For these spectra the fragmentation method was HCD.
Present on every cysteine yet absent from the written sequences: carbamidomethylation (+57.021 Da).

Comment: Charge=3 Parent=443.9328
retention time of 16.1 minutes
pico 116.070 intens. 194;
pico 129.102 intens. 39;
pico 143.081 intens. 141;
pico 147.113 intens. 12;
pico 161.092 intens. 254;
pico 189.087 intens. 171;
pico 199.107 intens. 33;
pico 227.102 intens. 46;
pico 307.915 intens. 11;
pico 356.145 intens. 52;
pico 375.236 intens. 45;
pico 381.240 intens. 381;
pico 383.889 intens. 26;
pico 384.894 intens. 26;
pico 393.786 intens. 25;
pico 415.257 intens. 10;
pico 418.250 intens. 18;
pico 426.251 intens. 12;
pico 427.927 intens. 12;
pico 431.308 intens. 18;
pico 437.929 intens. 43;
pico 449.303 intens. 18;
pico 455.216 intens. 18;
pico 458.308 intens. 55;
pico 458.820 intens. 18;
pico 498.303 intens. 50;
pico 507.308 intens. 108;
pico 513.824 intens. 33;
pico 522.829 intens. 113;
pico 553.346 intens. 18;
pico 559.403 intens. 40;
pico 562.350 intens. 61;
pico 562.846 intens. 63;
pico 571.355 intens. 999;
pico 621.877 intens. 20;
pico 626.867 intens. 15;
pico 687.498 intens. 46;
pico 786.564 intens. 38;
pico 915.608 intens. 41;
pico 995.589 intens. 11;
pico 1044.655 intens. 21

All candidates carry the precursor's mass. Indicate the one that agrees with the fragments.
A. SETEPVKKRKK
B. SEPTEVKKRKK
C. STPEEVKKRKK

C
Matching b and y ions: 7 for A, 9 for B and 13 for C.

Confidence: 99%
Labelled peaks: 129.102 [y1-H2O], 147.113 [y1], 161.092 [a2], 189.087 [b2], 199.107 [int(TP)], 227.102 [int(PE)], 356.145 [int(PEE)], 381.240 [y9^3], 393.786 [y6^2], 431.308 [y3], 437.929 [prec-H2O^3], 449.303 [y7-H2O^2], 455.216 [int(PEEV)], 458.308 [y7^2], 513.824 [y8-H2O^2], 522.829 [y8^2], 559.403 [y4], 562.350 [y9-H2O^2], 562.846 [y9-NH3^2], 571.355 [y9^2], 621.877 [y10^2], 687.498 [y5], 786.564 [y6], 915.608 [y7], 1044.655 [y8]